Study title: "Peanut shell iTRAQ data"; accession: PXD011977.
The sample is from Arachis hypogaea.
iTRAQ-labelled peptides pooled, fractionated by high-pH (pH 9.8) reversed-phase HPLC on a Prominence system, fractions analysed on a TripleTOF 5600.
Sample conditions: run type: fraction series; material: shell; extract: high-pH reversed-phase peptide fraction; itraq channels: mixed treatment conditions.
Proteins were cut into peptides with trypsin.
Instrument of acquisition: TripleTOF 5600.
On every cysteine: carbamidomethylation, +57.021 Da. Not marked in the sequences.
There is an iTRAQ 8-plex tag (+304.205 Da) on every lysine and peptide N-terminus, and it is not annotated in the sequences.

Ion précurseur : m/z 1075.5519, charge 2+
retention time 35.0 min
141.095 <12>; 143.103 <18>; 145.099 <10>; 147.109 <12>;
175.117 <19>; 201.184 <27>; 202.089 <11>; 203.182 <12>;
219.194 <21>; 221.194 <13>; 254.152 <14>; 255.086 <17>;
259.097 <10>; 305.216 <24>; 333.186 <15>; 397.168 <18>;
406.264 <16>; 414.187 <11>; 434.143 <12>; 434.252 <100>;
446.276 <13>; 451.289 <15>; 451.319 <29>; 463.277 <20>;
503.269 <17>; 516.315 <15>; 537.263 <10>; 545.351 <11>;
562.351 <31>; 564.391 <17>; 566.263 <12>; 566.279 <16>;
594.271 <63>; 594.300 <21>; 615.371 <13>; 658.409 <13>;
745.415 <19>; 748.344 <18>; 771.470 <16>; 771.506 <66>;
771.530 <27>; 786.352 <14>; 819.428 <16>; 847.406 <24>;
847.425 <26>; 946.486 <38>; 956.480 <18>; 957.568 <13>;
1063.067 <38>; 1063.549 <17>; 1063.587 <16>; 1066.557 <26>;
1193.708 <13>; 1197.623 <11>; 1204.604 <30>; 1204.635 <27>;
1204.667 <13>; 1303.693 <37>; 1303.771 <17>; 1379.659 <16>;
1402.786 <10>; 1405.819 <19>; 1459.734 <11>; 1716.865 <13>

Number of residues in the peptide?
Length: 17 residues.

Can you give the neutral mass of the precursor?
2149.089 Da [(m/z − 1.00728) × 2].

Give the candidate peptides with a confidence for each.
{"ECPGVVSCADILVLSAR": 0.99}

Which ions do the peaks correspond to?
175.117 (y1) | 333.186 (y3) | 406.264 (a1) | 434.252 (b1) | 446.276 (y4) | 594.300 (y11-17^2) | 771.506 (y7) | 819.428 (a5) | 847.425 (b5) | 946.486 (b6) | 957.568 (y9) | 1066.557 (parent-18^2) | 1204.635 (y11) | 1303.693 (y12) | 1402.786 (y13) | 1716.865 (y16)

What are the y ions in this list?
y1, y3, y4, y7, y9, y11, y12, y13 and y16.

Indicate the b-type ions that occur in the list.
b1, b5 and b6.